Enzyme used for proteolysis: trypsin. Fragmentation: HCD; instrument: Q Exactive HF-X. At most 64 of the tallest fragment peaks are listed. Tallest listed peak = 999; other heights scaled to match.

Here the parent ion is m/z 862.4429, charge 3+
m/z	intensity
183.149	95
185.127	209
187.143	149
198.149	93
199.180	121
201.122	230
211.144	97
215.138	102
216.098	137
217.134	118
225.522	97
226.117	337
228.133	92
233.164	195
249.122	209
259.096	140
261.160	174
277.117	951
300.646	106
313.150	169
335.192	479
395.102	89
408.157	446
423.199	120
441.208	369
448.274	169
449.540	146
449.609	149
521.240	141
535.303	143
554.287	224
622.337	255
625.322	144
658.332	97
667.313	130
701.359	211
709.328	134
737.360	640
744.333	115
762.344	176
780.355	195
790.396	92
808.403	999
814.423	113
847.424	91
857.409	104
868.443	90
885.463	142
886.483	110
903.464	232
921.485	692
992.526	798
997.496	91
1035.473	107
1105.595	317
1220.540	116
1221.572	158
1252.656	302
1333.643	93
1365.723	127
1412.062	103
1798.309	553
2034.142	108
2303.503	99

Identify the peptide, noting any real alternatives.
FEMLSTAPQSQLFLALADSSISTK (confidence 0.99)

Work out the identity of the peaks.
* 808.40 = y8+
* 277.12 = b2+
* 992.53 = y10+
* 921.49 = y9+
* 737.36 = y7+
* 335.19 = y3+
* 408.16 = b3+
* 441.21 = int(PQSQ)
* 226.12 = int(PQ)
* 1105.60 = y11+
* 1252.66 = y12+
* 622.34 = y6+
* 903.46 = y9-H2O+
* 201.12 = int(LS)
* 554.29 = int(PQSQL)
* 701.36 = int(PQSQLF)
* 249.12 = a2+
* 185.13 = int(LA)
* 780.36 = b7+
* 233.16 = int(LF-CO)
* 762.34 = b7-H2O+
* 261.16 = int(LF)
* 313.15 = int(PQS)
* 448.27 = y4+
* 535.30 = y5+
* 521.24 = b4+
* 216.10 = int(QS)
* 709.33 = b6+
* 1220.54 = b11+
* 1333.64 = b12+
* 790.40 = y8-H2O+

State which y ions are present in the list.
y3, y4, y5, y6, y7, y8, y9, y10, y11 and y12.